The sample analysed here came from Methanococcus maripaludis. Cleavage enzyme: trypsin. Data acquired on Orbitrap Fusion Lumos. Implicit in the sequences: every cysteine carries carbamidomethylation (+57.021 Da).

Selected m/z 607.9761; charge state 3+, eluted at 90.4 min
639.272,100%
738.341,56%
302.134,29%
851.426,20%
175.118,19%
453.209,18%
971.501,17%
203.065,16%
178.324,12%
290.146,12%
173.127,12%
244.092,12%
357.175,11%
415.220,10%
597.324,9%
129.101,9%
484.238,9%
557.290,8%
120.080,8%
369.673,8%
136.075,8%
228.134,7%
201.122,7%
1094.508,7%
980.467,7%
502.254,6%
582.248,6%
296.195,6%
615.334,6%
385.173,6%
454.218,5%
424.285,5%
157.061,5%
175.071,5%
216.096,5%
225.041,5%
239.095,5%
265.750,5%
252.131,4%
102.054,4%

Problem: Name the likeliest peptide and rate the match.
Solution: SDVISILNELVGEYDR
Certainty: confident, 99%

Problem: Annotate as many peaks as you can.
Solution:
102.054 immonium E
136.075 immonium Y
173.127 internal IS-CO
175.071 a2
175.118 y1
201.122 internal IS
203.065 b2
216.096 internal NE-CO
228.134 internal LN
244.092 internal NE
290.146 y2
302.134 b3
357.175 internal LNE
369.673 y6²⁺
415.220 b4
453.209 y3
484.238 b5-H2O
502.254 b5
582.248 y4
597.324 b6-H2O
615.334 b6
639.272 y5
738.341 y6
851.426 y7
971.501 b9
980.467 y8
1094.508 y9